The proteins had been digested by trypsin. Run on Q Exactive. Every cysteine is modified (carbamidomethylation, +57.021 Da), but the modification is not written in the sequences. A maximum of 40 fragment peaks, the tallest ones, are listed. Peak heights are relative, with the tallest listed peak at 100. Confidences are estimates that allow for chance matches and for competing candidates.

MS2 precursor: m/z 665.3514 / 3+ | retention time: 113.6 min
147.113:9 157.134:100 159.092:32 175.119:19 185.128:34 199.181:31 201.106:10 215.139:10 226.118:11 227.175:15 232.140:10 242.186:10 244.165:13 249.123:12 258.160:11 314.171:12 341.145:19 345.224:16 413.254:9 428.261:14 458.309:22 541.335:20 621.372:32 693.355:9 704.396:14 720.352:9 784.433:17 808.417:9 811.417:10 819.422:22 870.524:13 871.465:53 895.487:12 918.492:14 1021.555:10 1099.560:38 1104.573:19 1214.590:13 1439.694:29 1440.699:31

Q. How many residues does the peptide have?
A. Its length is 17 residues.

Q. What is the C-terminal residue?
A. It is arginine (R).

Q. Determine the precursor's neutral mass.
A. With 1.00728 as the proton mass, (m/z − 1.00728) × 3 = 1993.032 Da.

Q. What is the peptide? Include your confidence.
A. {"AIELKPQDPMSYYLLGR": "confident, 99%"}

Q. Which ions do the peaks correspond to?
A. 157.134 = a2+, 871.465 = y7+, 1099.560 = y9+, 185.128 = b2+, 621.372 = y5+, 1440.699 = y12+ isotope, 199.181 = int(LL-CO), 1439.694 = y12+, 458.309 = y4+, 175.119 = y1+, 341.145 = int(PQD), 784.433 = y6+, 345.224 = y3+, 227.175 = int(LL), 1214.590 = y10+, 895.487 = b8+, 314.171 = b3+, 226.118 = int(PQ), 242.186 = int(LK), 232.140 = y2+, 720.352 = y12++